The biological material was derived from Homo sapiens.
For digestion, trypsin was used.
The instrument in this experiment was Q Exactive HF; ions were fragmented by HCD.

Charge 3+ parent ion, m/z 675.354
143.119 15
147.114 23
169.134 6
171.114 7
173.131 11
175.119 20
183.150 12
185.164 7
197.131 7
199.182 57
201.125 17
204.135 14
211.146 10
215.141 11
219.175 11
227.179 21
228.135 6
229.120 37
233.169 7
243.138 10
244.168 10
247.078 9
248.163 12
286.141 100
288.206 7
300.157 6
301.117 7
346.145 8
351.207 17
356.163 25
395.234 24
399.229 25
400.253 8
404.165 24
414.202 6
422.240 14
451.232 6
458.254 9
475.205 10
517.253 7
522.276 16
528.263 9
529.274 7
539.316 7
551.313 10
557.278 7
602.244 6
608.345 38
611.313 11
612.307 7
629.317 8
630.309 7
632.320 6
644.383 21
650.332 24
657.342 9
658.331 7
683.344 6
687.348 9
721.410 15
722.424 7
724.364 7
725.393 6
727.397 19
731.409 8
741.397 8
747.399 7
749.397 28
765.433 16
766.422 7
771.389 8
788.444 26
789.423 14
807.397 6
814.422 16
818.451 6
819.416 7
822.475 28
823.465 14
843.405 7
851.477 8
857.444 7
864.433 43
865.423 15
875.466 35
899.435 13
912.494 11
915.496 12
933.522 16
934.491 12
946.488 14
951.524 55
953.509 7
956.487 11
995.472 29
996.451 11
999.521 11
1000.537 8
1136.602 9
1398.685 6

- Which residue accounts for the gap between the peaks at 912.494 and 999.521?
  The two peaks differ by 87.027; this matches serine (S), residue mass 87.032.

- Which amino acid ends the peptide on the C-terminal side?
  K, lysine.

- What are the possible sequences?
    LLANDVDFHSFPFVAFGK, high

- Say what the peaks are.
  147.114 is y1, 204.135 is y2, 351.207 is y3, 422.240 is y4, 765.433 is y7, 912.494 is y8, 999.521 is y9, 1136.602 is y10, 1398.685 is y12, 899.435 is y16 2+, 227.179 is b2, 630.309 is b11 2+, 395.234 is b4-NH3, 608.345 is b6-H2O, 724.364 is b7-NH3, 199.182 is a2